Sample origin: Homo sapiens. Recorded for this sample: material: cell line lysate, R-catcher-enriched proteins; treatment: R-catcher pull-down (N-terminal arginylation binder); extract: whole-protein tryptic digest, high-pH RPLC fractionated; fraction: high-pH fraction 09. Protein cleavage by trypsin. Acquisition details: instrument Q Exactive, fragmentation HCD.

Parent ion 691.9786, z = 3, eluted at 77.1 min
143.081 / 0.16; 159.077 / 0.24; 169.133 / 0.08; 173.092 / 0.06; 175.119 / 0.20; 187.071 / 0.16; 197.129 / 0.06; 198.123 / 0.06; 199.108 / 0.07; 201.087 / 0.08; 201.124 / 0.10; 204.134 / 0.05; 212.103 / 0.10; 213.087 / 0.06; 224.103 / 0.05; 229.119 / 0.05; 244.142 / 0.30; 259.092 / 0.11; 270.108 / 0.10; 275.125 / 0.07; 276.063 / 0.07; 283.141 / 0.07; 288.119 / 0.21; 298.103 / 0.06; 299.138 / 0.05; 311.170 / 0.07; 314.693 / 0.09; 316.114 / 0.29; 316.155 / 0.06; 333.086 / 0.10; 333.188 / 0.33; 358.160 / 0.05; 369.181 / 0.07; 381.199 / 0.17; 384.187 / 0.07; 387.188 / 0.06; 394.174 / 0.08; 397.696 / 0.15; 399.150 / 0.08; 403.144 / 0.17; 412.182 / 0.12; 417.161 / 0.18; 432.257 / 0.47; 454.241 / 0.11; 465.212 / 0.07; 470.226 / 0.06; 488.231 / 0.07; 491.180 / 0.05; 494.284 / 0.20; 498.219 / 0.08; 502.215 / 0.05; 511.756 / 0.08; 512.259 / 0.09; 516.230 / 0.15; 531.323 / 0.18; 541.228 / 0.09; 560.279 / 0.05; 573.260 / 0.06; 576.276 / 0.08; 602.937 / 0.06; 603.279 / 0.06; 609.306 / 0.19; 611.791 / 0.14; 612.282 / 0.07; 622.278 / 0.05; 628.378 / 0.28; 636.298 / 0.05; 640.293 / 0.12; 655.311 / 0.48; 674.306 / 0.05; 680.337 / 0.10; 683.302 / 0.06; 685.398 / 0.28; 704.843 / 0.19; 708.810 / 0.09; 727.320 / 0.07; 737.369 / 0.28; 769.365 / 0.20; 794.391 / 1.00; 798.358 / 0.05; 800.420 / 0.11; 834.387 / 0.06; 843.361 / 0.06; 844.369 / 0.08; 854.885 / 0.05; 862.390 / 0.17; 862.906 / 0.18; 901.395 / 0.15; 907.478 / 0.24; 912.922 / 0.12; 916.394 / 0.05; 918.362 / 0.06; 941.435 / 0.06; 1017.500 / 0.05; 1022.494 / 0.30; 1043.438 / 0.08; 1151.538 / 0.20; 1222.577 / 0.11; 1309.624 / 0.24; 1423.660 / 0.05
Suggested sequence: AATGEEVSAEDLGGADLH(ox)C(cam)R (outside chance)
Precursor neutral mass: 2072.914 Da
Marked peaks: 143.081 [b2], 175.119 [y1], 283.141 [b4-18], 394.174 [y6(2+)], 412.182 [b5-18], 541.228 [b6-18], 640.293 [b7-18], 708.810 [y13(2+)], 727.320 [b8-18], 798.358 [b9-18], 844.369 [y7], 901.395 [y8]